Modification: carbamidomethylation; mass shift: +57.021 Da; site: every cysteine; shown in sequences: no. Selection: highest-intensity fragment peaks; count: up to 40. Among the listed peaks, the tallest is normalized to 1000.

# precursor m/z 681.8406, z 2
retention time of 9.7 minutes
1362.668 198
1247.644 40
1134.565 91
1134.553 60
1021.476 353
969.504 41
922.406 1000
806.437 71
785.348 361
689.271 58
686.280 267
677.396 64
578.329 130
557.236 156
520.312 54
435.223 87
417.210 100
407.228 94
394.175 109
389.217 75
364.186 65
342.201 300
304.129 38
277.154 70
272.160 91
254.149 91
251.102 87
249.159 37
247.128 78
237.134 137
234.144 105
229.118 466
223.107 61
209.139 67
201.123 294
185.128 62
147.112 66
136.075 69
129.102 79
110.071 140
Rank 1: DLLVHVEYCSK - confident
Elemental formula: C60H95N15O19S
Calculated monoisotopic mass: 1361.6649 Da
Error: +1.3 ppm
Intensity explained: 79%
Cleavages seen: 10 of 10
Precursor neutral mass: 1361.667 Da
Assignments: 110.071 is imm H; 129.102 is y1-H2O; 136.075 is imm Y; 147.112 is y1; 201.123 is a2; 209.139 is internal-VH-CO; 229.118 is b2; 234.144 is y2; 237.134 is internal-VH; 342.201 is b3; 394.175 is y3; 557.236 is y4; 578.329 is b5; 677.396 is b6; 686.280 is y5; 785.348 is y6; 806.437 is b7; 922.406 is y7; 969.504 is b8; 1021.476 is y8; 1134.565 is y9; 1247.644 is y10; 1362.668 is prec

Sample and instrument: Digestion was done with trypsin. The data come from Orbitrap Fusion Lumos.